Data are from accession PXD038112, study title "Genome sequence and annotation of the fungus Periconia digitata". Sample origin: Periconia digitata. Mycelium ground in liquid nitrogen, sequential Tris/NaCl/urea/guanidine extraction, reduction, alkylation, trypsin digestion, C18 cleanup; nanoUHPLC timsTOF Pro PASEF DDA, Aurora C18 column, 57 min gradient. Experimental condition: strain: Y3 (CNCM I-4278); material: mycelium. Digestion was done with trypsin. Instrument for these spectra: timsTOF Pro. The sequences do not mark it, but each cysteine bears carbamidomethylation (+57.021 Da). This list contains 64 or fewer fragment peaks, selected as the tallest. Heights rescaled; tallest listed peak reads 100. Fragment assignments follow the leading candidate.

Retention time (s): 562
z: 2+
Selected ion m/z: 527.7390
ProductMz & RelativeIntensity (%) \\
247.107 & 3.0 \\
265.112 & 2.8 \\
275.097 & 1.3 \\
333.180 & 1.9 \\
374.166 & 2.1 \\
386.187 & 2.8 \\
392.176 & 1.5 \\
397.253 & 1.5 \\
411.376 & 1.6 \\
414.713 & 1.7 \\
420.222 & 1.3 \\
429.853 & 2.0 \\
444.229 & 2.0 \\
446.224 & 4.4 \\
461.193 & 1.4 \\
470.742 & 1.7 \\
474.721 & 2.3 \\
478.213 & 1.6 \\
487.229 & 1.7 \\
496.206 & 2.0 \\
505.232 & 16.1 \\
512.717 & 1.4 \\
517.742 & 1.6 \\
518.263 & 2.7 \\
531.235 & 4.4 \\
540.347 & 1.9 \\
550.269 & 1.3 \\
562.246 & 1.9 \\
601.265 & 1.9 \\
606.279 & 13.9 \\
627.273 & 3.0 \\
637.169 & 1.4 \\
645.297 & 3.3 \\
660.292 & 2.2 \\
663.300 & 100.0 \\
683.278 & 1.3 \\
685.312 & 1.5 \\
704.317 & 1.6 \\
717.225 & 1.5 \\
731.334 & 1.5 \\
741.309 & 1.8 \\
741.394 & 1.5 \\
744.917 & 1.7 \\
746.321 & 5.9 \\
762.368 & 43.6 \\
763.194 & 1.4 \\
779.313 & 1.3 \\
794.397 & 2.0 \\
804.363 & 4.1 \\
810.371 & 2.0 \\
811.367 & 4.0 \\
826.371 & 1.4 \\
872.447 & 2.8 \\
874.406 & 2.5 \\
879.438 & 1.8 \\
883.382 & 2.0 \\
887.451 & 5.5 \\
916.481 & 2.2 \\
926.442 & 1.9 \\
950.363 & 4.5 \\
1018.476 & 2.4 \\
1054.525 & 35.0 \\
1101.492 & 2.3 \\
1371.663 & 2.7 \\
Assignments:
y5: 505.232
y6: 606.279
y7: 663.300
y8: 762.368
b3: 392.176
b2-H2O: 275.097
b3-H2O: 374.166
Best candidate: EYVGTGDTGR, 90%
Elemental formula: C43H67N13O18 | Error: -8.8 ppm | Explained intensity: 52% | Cleavages seen: 4 of 9 | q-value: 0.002 | Protein's organism: Periconia digitata